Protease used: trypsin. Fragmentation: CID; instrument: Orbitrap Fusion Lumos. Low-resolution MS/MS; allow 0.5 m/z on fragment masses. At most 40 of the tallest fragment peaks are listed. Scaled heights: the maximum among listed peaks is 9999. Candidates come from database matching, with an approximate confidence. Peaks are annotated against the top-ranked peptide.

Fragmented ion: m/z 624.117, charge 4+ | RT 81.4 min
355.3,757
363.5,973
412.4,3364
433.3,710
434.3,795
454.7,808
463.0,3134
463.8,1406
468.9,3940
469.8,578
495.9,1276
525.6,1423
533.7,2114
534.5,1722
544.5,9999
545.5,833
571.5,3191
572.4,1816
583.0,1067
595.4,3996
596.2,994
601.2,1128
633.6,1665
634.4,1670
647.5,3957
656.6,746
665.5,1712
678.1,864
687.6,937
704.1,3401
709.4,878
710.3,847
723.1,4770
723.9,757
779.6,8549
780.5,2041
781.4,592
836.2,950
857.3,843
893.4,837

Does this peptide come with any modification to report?
Yes. Modification list: a TMT 6/10/11-plex tag on the N-terminus, carbamidomethylation on C14, a TMT 6/10/11-plex tag on K15 and a TMT 6/10/11-plex tag on K16.

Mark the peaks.
  495.9 y4^2
  665.5 y7^2 +ELP
  723.1 y8^2 +D
  779.6 y9^2 +I
  836.2 y10^2 +I
  709.4 b5
  355.3 b5^2
  412.4 b6^2 +N
  468.9 b7^2 +I
  525.6 b8^2 +I
  583.0 b9^2 +D
  647.5 b10^2 +E
  704.1 b11^2 +L
  544.5 y5^2 or a4
  893.4 y3 or y11^2

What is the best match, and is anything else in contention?
[TMT6plex]-IATGHNIIDELPPC[Carbamidomethyl]K[TMT6plex]K[TMT6plex]
Estimated confidence: 99%
Alternatives: none found

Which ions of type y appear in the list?
y4, y7, y8, y9 and y10.

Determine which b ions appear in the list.
b5, b6, b7, b8, b9, b10 and b11.

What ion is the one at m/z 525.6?
m/z 525.6 is assigned as b8^2, that is, the first 8 residues (IATGHNII), charge 2+.

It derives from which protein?
Synaptophysin-like protein 1 (SYPL1, Q16563), residues 180 to 195.